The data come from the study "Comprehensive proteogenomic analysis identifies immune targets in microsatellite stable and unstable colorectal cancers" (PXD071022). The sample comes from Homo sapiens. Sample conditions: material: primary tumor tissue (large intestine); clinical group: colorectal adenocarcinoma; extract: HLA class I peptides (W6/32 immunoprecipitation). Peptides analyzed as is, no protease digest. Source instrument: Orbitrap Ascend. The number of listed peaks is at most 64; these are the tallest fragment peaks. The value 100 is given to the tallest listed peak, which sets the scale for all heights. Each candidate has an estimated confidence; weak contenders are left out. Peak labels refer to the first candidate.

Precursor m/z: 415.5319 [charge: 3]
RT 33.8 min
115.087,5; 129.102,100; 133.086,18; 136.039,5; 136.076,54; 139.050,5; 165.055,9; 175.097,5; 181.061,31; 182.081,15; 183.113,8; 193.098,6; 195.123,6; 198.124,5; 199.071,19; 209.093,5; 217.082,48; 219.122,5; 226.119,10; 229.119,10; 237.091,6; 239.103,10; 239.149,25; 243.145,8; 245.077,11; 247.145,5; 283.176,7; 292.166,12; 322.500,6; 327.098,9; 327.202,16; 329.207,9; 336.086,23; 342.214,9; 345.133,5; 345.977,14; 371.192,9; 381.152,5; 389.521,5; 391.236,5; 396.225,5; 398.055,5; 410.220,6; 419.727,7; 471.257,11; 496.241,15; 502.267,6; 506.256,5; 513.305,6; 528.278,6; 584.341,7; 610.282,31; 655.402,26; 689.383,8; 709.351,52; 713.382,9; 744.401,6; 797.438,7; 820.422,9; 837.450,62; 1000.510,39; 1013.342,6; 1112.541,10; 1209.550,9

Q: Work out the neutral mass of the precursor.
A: 1243.574 Da, which is the difference m/z − 1.00728 multiplied by 3.

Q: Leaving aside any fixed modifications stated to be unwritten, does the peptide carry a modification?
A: Modifications to report: none.

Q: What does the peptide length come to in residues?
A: Peptide length = 10 residues.

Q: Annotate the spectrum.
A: 136.08 [Imm-Y]; 182.08 [y1]; 217.08 [a2]; 239.10 [y2]; 245.08 [b2]; 342.21 [int. KVN]; 391.24 [int. YKV]; 410.22 [y7-H2O^2]; 471.26 [int. VNKE]; 496.24 [y4]; 610.28 [y5]; 709.35 [y6]; 820.42 [y7-NH3]; 837.45 [y7]; 1000.51 [y8]

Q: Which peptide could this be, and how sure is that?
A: DEYKVNKEGY
Confidence: 99%